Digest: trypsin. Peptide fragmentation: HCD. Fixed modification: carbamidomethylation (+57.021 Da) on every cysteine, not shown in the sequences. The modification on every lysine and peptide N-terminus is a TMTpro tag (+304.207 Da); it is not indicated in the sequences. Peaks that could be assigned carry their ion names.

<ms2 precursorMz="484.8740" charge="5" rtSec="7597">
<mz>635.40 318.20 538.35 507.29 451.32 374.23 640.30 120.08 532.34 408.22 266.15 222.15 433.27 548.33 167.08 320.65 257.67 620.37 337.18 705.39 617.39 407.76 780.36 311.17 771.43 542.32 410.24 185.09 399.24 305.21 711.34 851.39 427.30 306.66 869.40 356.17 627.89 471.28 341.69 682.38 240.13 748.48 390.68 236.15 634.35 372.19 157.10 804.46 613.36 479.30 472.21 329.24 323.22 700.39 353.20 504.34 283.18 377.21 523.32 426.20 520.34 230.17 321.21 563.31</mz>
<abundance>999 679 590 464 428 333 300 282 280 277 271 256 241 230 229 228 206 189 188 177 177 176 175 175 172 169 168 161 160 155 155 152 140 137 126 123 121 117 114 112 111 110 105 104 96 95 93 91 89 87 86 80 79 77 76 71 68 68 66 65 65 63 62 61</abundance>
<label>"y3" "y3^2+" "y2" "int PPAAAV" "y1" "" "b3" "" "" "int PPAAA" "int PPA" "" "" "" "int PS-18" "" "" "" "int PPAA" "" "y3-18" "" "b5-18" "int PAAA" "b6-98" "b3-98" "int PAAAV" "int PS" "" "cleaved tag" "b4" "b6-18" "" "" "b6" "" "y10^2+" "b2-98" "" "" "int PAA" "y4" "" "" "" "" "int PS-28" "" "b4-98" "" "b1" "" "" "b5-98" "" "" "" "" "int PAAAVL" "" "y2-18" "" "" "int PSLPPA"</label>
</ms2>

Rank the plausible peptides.
S(+79.97)PAASAPSLPPAAAVLPSK, probability 99%

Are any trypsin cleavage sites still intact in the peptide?
The peptide contains none.

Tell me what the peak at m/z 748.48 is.
The peak at m/z 748.48 belongs to y4, i.e. the last 4 residues (LPSK), charge 1+.

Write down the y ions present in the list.
y1, y2, y3, y4 and y10.

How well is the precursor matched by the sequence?
Computed m/z 484.8747, giving -1.5 ppm error.